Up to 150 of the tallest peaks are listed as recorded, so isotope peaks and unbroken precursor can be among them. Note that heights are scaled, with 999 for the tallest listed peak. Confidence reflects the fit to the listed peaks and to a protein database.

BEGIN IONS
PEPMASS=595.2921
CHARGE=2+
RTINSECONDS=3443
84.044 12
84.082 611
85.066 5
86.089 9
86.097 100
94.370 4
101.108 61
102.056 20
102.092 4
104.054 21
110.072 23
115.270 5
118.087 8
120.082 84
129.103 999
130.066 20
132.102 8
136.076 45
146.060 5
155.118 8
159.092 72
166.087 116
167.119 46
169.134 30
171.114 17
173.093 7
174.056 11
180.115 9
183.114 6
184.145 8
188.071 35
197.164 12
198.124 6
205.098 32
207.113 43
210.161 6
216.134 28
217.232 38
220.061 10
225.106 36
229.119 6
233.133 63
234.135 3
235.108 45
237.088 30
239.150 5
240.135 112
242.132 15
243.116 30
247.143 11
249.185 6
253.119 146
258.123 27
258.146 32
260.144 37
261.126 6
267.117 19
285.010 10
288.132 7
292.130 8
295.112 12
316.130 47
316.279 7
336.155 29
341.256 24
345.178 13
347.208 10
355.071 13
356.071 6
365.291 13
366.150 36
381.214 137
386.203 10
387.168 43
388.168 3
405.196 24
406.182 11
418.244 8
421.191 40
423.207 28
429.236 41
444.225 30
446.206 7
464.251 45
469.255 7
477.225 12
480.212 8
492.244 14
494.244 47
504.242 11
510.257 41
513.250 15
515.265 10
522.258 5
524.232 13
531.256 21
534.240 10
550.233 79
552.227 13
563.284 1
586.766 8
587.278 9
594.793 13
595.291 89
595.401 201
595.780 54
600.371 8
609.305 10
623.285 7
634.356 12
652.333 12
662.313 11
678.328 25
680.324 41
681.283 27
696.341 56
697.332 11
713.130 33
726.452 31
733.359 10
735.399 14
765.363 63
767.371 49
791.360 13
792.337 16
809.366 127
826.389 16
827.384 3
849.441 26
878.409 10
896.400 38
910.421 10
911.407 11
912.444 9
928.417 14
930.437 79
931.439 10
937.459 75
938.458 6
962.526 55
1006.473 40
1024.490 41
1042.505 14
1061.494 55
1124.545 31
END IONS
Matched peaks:
- y1 +F, 166.09
- y2 +S, 253.12
- y3 +K, 381.21
- y4 +E, 510.26
- y5 +W, 696.34
- y6 +A, 767.37
- y7 +Y, 930.44
- b2 +KM, 260.14
- b3 +Y, 423.21
- b4 +A, 494.24
- b5 +W, 680.32
- b6 +E, 809.37
- b7 +K, 937.46
- b8 +S, 1024.49
- y2-H2O, 235.11
- y4-H2O, 492.24
- y5-H2O, 678.33
- b2-H2O, 242.13
- b2-NH3, 243.12
- b3-H2O, 405.20
- b3-NH3, 406.18
- b5-H2O, 662.31
- b6-H2O, 791.36
- b6-NH3, 792.34
- b8-NH3²⁺, 504.24
- a1, 101.11
- a5, 652.33
- p²⁺, 595.29
- int EKS, 345.18
- int MYA, 366.15
- int AWE, 387.17
- int YAW, 421.19
- int WEK, 444.23
- int AWEK, 515.27
- int WEKS, 531.26
- int YAWE, 550.23
- int MYAW, 552.23
- immonium E-H2O, 84.04
- immonium K-NH3, 84.08
- immonium E, 102.06
- immonium M, 104.05
- immonium F, 120.08
- immonium Y, 136.08
- immonium W, 159.09
- int AWE M+1, 388.17
- y7 M+1, 931.44
- b7 M+1, 938.46
Peptide call: KMYAWEKSF 0.99
Chemical formula: C57H80N12O14S; Precursor error: +4.9 ppm; Neutral mass: 1188.570 Da

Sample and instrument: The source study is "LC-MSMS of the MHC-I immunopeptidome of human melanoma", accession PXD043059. The material is from Homo sapiens. Conditions of this sample: extract: MHC class I immunoprecipitated peptides. The samples were not digested with a protease. Spectra were acquired on orbitrap.